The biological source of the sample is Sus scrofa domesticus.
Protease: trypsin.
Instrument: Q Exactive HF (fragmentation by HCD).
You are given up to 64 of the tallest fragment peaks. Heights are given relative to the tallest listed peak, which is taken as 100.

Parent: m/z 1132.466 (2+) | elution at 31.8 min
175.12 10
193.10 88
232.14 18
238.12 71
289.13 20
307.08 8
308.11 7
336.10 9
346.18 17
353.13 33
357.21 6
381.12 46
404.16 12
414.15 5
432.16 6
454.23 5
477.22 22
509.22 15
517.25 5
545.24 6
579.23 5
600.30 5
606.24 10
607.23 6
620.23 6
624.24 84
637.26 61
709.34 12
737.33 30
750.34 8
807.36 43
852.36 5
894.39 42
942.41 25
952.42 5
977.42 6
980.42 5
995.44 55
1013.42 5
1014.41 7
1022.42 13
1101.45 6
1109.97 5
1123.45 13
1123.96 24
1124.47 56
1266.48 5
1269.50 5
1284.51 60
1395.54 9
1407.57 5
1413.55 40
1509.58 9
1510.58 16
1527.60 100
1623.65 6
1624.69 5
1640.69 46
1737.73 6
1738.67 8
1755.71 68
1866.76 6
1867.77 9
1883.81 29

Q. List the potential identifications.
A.
1. [+57.0215]-YC[+57.0215]KDINEC[+57.0215]ETSGIC[+57.0215]MNGR | good, 90%

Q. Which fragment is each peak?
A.
  175.12 y1+ +R
  232.14 y2+ +G
  346.18 y3+ +N
  477.22 y4+ +M
  637.26 y5+ +C[+57.0215]
  750.34 y6+ +I
  807.36 y7+ +G
  894.39 y8+ +S
  995.44 y9+ +T
  1284.51 y11+ +C[+57.0215]E
  1413.55 y12+ +E
  1527.60 y13+ +N
  1640.69 y14+ +I
  1755.71 y15+ +D
  1883.81 y16+ +K
  942.41 y16++
  1022.42 y17++ +C[+57.0215]
  381.12 b2+ +[+57.0215]-YC[+57.0215]
  509.22 b3+ +K
  624.24 b4+ +D
  737.33 b5+ +I
  980.42 b7+ +NE
  1269.50 b9+ +C[+57.0215]E
  620.23 y5-NH3+
  977.42 y9-H2O+
  1395.54 y12-H2O+
  1509.58 y13-H2O+
  1510.58 y13-NH3+
  1623.65 y14-NH3+
  1738.67 y15-NH3+
  1013.42 y17-H2O++
  606.24 b4-H2O+
  193.10 a1+
  353.13 a2+
  709.34 a5+
  952.42 a7+
  1123.45 parent-H2O++
  1123.96 parent-NH3++
  289.13 int C[+57.0215]K
  357.21 int KDI
  404.16 int C[+57.0215]KD
  517.25 int C[+57.0215]KDI

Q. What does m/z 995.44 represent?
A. m/z 995.44 corresponds to y9+, i.e. the last 9 residues (TSGICMNGR), charge 1+.